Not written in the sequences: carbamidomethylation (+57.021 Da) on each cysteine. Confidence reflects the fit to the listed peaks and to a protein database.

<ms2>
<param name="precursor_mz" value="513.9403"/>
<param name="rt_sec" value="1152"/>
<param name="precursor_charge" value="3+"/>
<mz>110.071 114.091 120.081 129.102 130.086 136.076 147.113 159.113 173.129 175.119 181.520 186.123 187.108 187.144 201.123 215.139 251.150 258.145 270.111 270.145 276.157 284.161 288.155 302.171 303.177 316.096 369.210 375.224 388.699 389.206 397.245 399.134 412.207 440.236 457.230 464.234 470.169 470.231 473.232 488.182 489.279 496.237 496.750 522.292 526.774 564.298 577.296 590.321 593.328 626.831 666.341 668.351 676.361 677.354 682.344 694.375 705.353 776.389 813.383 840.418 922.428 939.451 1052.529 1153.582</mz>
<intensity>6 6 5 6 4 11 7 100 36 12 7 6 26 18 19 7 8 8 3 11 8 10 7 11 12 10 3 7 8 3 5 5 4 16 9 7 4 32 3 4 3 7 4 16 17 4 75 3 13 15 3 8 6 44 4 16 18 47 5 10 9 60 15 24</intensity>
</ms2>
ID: SVTVTIYAQHHQR (0.99)
Modified residues: none
Calculated mass: 1538.7954 Da
Error: +2.4 ppm
Intensity explained: 75%
Backbone bonds with an ion: 11 of 12
Source protein: Aminopeptidase n, putative (TGME49_224460, S8EU57)
Position in protein: 287-299
Neutral mass: 1538.799 Da
Marked peaks: y1 (175.119), y2 (303.177), y3 (440.236), y4 (577.296), y5 (705.353), y6 (776.389), y6++ (388.699), y7 (939.451), y7++ (470.231), y8 (1052.529), y8++ (526.774), y9 (1153.582), y10++ (626.831), y11++ (677.354), b2 (187.108), b3 (288.155), y7-NH3 (922.428), y11-H2O++ (668.351), b3-H2O (270.145), b4-H2O (369.210), a2 (159.113), int(VT-CO) (173.129), int(TI-CO) (187.144), int(VT) (201.123), int(TI) (215.139), int(TVT-H2O) (284.161), int(TVT) (302.171), imm H (110.071), imm Y (136.076)
Probably mixed in: EGM[Oxidation]TAFVEK, 2+, precursor 514.24. Ions: y1 (147.113), y2 (276.157), y3 (375.224), y4 (522.292), y5 (593.328), y6 (694.375)

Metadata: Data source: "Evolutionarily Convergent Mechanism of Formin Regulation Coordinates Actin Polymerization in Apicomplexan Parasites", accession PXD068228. Derived from Toxoplasma gondii ME49. Experimental condition: strain: ME49; extract: in-gel tryptic digest. Digestion: trypsin. The mass spectrometer used for acquisition was Orbitrap Eclipse.